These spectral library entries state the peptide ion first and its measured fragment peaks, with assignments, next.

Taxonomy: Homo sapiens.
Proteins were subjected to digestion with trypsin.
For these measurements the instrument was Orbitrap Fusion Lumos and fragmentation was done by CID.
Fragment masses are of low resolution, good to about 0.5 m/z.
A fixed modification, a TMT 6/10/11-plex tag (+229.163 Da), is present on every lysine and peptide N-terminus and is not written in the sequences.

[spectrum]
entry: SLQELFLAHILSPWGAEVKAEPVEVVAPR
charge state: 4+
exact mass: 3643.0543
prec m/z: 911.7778
# m/e | norm. int. | Annotation
474.43 | 4 | 
531.07 | 3 | 
541.34 | 3 | 
621.09 | 9 | 
634.82 | 22 | b9^2
635.50 | 22 | 
677.71 | 4 | 
687.45 | 4 | b4
688.48 | 2 | b4 13C
691.42 | 18 | b10^2
692.03 | 19 | 
712.65 | 3 | 
747.95 | 10 | b11^2
748.55 | 14 | 
762.15 | 4 | 
782.72 | 16 | 
783.54 | 6 | 
791.71 | 12 | b12^2
792.64 | 4 | 
800.48 | 7 | b5
801.51 | 4 | b5 13C
826.95 | 3 | 
838.90 | 11 | 
860.32 | 2 | 
862.57 | 4 | 
866.54 | 8 | y8
867.56 | 4 | y8 13C
876.05 | 2 | 
879.06 | 2 | 
884.59 | 2 | 
890.79 | 5 | 
891.60 | 3 | 
894.05 | 3 | 
896.48 | 3 | 
927.56 | 3 | 
947.55 | 8 | b6
948.56 | 4 | b6 13C
984.16 | 5 | 
986.94 | 2 | 
995.45 | 2 | 
1032.41 | 63 | y17^2
1033.20 | 19 | 
1034.17 | 2 | 
1035.66 | 4 | 
1060.60 | 7 | b7
1061.65 | 7 | 
1062.71 | 3 | 
1066.74 | 4 | 
1067.51 | 2 | 
1068.64 | 3 | 
1075.92 | 47 | y18^2
1076.69 | 16 | 
1101.92 | 3 | 
1123.38 | 3 | 
1125.42 | 2 | 
1131.93 | 48 | y19^2
1132.83 | 100 | 
1133.80 | 9 | 
1163.45 | 4 | 
1189.00 | 25 | y20^2
1189.78 | 10 | 
1257.57 | 10 | y21^2
1258.32 | 5 | 
1293.44 | 5 | 
Confidence: 99%